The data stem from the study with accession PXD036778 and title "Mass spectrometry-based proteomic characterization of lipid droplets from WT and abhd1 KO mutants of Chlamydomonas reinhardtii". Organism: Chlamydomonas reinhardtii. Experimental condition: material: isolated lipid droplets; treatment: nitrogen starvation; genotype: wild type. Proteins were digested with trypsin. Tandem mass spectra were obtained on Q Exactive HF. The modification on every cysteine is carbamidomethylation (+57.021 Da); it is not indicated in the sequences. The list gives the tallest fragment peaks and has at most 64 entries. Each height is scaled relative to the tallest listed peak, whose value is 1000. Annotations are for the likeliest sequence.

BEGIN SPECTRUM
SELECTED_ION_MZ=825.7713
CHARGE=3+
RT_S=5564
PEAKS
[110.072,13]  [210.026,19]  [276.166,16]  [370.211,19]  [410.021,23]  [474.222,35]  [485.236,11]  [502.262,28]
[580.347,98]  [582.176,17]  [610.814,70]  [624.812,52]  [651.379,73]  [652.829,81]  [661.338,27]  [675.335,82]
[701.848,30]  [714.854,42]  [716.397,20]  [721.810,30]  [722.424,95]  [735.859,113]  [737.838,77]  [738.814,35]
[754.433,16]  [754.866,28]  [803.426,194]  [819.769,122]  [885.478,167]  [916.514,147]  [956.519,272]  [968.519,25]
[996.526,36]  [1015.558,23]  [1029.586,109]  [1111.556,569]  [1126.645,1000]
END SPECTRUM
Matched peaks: 110.072 [immonium H], 276.166 [y2], 485.236 [y4-NH3], 502.262 [y4], 624.812 [b11++], 675.335 [b12++], 714.854 [b13-H2O++], 716.397 [y6], 803.426 [y7], 819.769 [prec-H2O+++], 916.514 [y8], 996.526 [b9], 1015.558 [y18++], 1029.586 [y9], 1111.556 [b10], 1126.645 [y10]
Interpretation: FSNPRPSPIDHTPLLSTLPETR
Probability correct: 0.99
Formula: C110H175N31O34 | Monoisotopic mass: 2474.2918 Da | Share of listed intensity explained: 65% | Backbone bonds with an ion: 11 of 21 | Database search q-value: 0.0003 | Source protein: mitochondrial processing peptidase (CHLRE_12g523850v5, A8J5P7) | Taxon: Chlamydomonas reinhardtii | Observed mass: 2474.292 Da | Residues whose order the peaks leave open: F1-P4, R5-I9, T17-L18, P19-E20, T21-R22